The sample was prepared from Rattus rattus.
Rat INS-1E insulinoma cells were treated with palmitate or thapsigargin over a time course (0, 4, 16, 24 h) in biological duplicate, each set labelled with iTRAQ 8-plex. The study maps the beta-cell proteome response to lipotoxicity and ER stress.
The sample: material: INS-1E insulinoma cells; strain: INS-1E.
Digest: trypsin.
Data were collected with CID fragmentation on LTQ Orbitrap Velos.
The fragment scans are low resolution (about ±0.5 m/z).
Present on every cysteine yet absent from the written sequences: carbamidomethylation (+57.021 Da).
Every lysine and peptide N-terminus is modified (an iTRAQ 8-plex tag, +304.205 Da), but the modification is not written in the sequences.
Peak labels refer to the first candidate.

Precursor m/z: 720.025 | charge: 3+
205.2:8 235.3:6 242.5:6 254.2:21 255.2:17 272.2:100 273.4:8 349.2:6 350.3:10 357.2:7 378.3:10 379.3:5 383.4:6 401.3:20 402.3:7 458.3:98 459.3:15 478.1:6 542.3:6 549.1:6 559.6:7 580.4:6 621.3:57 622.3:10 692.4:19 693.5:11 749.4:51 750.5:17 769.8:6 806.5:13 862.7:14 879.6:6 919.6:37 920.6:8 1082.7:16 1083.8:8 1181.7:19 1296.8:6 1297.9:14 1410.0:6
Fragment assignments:
ion	m/z
y2	272.2
y3	401.3
y4	458.3
y5	621.3
y6	692.4
y7	749.4
y8	862.7
b5	806.5
b6	919.6
b7	1082.7
b8	1181.7
b9	1296.8
b10	1410.0
b12^2	769.8
b14^2	879.6
y2-H2O	254.2
y3-H2O	383.4
y3 13C	402.3
y5 13C	622.3
y7 13C	750.5
b6 13C	920.6
b7 13C	1083.8
Ranked matches:
1. GDEAELYVDIGAYGEPR: 99%
Chemical formula: C88[13C]7H144N23[15N]O33 | Theoretical neutral mass: 2157.0533 Da | Matched intensity: 78% | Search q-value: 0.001 | Source protein: Delta(24)-sterol reductase (Dhcr24, Q5BQE6) | Protein positions: 428-444 | Order not fixed by the main ion series: G1-E5, P16-R17